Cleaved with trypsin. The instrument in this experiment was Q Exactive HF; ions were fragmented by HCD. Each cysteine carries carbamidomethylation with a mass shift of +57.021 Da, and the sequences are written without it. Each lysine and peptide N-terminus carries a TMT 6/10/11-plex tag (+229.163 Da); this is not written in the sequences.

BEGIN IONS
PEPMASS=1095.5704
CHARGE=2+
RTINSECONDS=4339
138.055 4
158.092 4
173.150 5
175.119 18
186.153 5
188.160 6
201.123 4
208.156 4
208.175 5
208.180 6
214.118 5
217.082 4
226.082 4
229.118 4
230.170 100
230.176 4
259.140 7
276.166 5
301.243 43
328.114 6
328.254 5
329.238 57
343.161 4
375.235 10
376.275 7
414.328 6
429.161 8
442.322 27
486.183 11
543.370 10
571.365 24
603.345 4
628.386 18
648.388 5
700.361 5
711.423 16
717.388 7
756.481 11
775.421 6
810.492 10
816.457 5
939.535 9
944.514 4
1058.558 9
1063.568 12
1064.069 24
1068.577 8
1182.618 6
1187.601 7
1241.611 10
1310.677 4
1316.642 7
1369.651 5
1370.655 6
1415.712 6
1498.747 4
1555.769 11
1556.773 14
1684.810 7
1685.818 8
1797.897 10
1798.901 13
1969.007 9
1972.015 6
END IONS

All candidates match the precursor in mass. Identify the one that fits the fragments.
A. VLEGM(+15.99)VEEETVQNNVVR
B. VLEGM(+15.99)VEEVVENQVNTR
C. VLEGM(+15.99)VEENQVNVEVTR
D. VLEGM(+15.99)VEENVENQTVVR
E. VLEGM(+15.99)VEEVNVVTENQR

Choose C, VLEGM(+15.99)VEENQVNVEVTR. In terms of matched b and y ions, the counts are 10 for A, 11 for B, 16 for C, 11 for D and 10 for E.

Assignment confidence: near certain
Assigned peaks:
mz,ion
158.092,y1-17
175.119,y1
201.123,internal VT
214.118,internal VN
229.118,internal VE
230.170,intact tag
259.140,y2-17
276.166,y2
301.243,a1
329.238,b1
343.161,internal NVE
375.235,y3
414.328,a2
442.322,b2
543.370,a3
571.365,b3
603.345,y5
628.386,b4
700.361,y6-17
711.423,b5-64
717.388,y6
775.421,b5
810.492,b6-64
816.457,y7
939.535,b7-64
944.514,y8
1058.558,y9
1063.568,p-64^2
1064.069,p-64^2 M+1
1068.577,b8-64
1182.618,b9-64
1187.601,y10
1310.677,b10-64
1316.642,y11
1415.712,y12
1498.747,y13-64
1555.769,y14-64
1556.773,y14-64 M+1
1684.810,y15-64
1685.818,y15-64 M+1
1797.897,b14-18
1798.901,b14-18 M+1